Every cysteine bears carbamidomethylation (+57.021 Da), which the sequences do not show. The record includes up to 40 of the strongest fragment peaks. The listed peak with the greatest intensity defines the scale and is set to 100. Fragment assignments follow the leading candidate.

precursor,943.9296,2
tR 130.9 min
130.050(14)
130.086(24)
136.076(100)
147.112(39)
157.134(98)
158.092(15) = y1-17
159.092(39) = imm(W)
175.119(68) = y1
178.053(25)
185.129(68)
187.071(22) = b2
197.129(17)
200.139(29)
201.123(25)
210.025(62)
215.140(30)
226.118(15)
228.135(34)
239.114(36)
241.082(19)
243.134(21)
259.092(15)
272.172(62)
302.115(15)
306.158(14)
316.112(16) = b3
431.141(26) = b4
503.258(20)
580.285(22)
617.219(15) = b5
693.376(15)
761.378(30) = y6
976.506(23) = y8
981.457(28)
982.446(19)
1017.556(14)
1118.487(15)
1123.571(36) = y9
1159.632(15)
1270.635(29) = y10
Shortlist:
- DAEDWFFSKTEELNR (confidence 99%)
Precursor mass error: -1.9 ppm; From protein: Keratin, type I cytoskeletal 17 (KRT17, Q04695); Residues: 270-284; Order taken from the database: D1-A2, S8-K9, T10-N14

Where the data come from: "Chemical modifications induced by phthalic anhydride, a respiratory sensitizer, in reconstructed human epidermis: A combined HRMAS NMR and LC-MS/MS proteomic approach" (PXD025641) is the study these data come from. Source species: Homo sapiens. Sample details: material: reconstructed human epidermis; treatment: phthalic anhydride (13C). Proteins were digested with trypsin. Mass spectrometer: Q Exactive HF.